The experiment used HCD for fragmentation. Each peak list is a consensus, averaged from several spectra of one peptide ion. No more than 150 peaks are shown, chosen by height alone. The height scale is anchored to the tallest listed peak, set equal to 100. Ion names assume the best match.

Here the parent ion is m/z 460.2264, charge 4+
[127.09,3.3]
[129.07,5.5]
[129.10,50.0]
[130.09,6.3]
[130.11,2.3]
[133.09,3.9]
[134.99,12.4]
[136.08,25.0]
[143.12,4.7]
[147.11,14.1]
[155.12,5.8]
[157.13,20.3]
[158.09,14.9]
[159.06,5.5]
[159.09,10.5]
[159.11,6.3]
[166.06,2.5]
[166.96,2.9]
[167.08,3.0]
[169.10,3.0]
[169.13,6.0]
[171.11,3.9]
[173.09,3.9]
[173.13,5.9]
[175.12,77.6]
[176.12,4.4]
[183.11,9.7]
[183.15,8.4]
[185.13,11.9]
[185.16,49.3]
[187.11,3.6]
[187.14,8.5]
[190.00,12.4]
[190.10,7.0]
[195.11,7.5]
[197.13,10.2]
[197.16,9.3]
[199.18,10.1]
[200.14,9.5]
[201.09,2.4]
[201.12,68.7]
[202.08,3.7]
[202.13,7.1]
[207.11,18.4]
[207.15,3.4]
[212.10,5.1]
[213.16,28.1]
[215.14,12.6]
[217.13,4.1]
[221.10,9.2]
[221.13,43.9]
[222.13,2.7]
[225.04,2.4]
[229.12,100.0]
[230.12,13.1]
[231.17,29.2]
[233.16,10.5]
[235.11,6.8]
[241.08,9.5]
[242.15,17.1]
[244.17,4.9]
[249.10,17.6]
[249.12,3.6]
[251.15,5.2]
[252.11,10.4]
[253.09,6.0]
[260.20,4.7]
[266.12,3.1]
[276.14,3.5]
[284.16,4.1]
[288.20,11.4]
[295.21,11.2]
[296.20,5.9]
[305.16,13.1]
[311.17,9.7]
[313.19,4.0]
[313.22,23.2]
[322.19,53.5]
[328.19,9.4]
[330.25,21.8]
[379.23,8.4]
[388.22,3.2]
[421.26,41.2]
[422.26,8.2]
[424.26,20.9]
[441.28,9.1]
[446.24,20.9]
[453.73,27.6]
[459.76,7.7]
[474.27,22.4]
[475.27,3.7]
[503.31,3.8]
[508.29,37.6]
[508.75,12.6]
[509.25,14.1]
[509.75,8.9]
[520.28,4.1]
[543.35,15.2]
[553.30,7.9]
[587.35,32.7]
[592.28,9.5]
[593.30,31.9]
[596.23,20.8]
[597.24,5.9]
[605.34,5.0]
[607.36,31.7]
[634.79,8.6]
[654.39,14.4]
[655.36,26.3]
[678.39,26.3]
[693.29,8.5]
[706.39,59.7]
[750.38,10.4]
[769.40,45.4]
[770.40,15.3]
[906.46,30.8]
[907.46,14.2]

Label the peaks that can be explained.
mz,ion
158.09,y1-NH3
175.12,y1
176.12,y1 M+1
183.11,b2-NH3
200.14,b2
295.21,b3-H2O
296.20,b3-NH3
305.16,y2-NH3
313.19,ALQ internal
313.22,b3
322.19,y2
328.19,y5²⁺
421.26,y3
422.26,y3 M+1
424.26,b4-NH3
441.28,b4
453.73,y7²⁺
508.29,y4
508.75,y8-H2O²⁺
509.25,y8-NH3²⁺
509.75,y8-NH3²⁺ M+1
553.30,b5-NH3
634.79,y10²⁺
655.36,y5
769.40,y6
770.40,y6 M+1
906.46,y7
907.46,y7 M+1

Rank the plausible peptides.
KALQECMQHNFSVFR (0.99)

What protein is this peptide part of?
Succinate dehydrogenase flavoprotein subunit (sdhA, P0AC41), residues 461 to 475.